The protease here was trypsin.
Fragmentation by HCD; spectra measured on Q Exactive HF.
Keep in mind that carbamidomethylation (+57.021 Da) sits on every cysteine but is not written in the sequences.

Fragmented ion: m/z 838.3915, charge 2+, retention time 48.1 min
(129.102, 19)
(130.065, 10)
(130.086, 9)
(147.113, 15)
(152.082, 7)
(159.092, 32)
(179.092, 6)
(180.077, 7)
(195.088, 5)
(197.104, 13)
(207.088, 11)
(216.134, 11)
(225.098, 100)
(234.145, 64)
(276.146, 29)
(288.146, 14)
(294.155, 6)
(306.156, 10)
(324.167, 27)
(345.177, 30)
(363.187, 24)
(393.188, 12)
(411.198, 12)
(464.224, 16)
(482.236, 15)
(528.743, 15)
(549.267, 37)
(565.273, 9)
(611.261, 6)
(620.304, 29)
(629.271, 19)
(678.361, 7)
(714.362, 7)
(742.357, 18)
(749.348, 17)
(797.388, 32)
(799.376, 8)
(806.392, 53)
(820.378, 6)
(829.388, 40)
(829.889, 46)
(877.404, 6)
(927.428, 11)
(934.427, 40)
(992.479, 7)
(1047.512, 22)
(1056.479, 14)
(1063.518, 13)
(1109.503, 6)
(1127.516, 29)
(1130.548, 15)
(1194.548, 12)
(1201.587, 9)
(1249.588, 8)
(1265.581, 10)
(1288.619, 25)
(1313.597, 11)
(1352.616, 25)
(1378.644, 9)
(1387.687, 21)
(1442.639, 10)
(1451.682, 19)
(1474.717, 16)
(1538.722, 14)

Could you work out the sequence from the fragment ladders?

For the precursor at m/z 838.3915 in charge state 2+, the neutral mass is 1674.768 Da.

y series, C-terminal residue first, counted from water plus a proton (19.018):
y1 147.113: +128.095 = K
y2 234.145: +87.032 = S
y3 363.187: +129.042 = E
y4 549.267: +186.080 = W
y5 620.304: +71.037 = A
y6 749.348: +129.044 = E
y7 877.404: +128.056 = Q
y8 934.427: +57.023 = G
y9 1047.512: +113.085 = L/I
y10 1194.548: +147.036 = M(+15.99)
y11 1265.581: +71.033 = A
y12 1352.616: +87.035 = S
y13 1451.682: +99.066 = V
y14 1538.722: +87.040 = S
The last y ion falls 137.05 short of MH+, which corresponds to H

b ladder (N-terminus first), start = proton (1.007):
b2 225.098: +224.091 = a mass that would fit H + S
b3 324.167: +99.069 = V
b4 411.198: +87.031 = S
b5 482.236: +71.038 = A
b6 629.271: +147.035 = M(+15.99)
b7 742.357: +113.086 = L/I
b8 799.376: +57.019 = G
b9 927.428: +128.052 = Q
b10 1056.479: +129.051 = E
b11 1127.516: +71.037 = A
b12 1313.597: +186.081 = W
b13 1442.639: +129.042 = E
Final b -> MH+ less water: 215.13 = a mass that would fit K + S

The match is HSVSAM(+15.99)LGQEAWESK (calculated mass 1674.767 Da). Telling L from I takes more than these masses.

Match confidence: 0.99
Peak annotations: b2 (225.098); y2 (234.145); p-CH4SO^2 (806.392); p-H2O^2 iso1 (829.889); p-H2O^2 (829.388); y8 (934.427); y4 (549.267); imm W (159.092); y3-H2O (345.177); b11 (1127.516); y5 (620.304); b3 (324.167); y12 (1352.616); y12-CH4SO (1288.619); y3 (363.187); y9 (1047.512); y13-CH4SO (1387.687); b6 (629.271); y13 (1451.682); y1-H2O (129.102); b7 (742.357); y6 (749.348); b9^2 (464.224); y14-CH4SO (1474.717); y1 (147.113); b5 (482.236); b10^2 (528.743); y10-CH4SO (1130.548); y14 (1538.722); b10 (1056.479); b11-CH4SO (1063.518); a2 (197.104); y10 (1194.548); b4 (411.198); b4-H2O (393.188); b2-H2O (207.088); y2-H2O (216.134); b9 (927.428); b12 (1313.597); y11 (1265.581); b3-H2O (306.156); b13 (1442.639); b13-CH4SO (1378.644); y11-CH4SO (1201.587); b6-CH4SO (565.273); y1-NH3 (130.086); b8 (799.376); a7 (714.362); b7-CH4SO (678.361); b10-CH4SO (992.479); b11-H2O (1109.503); y7 (877.404); b6-H2O (611.261)